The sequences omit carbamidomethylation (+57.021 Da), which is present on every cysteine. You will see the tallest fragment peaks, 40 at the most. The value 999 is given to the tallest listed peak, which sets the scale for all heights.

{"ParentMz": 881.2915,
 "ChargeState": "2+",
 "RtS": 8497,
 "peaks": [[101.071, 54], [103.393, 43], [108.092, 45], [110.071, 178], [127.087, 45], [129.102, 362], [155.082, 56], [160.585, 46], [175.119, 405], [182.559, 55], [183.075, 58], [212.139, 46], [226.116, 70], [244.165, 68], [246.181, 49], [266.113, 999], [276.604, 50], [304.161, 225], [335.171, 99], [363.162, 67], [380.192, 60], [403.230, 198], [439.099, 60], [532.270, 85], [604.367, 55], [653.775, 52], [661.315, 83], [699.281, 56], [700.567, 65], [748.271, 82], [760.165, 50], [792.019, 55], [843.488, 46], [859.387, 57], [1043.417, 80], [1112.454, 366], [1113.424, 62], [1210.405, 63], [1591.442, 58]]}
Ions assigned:
175.119 → y1
304.161 → y2
403.230 → y3
532.270 → y4
661.315 → y5
266.113 → b3
363.162 → b4
859.387 → y7-H3PO4
748.271 → y12-H3PO4^2
335.171 → a4
127.087 → GP-CO internal
155.082 → GP internal
101.071 → immonium Q
Sequence: (pyro)-QGPPCS(ph)DS(ph)EEEVER, 0.99
Monoisotopic mass: 1760.5638 Da; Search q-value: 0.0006; From protein: Ribosomal RNA-processing protein 8 (RRP8, O43159); Taxon: Homo sapiens; Observed mass: 1760.568 Da; Stretches of unproven order: Q1-P3, C5-E9

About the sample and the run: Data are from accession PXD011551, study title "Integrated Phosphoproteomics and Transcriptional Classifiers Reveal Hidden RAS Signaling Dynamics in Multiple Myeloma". The sample was sourced from Homo sapiens. The sample: health: multiple myeloma; strain: MM.1S; extract: phosphopeptide enrichment (Fe3+-IMAC). Digest: trypsin. Fragmentation: HCD; instrument: Q Exactive Plus.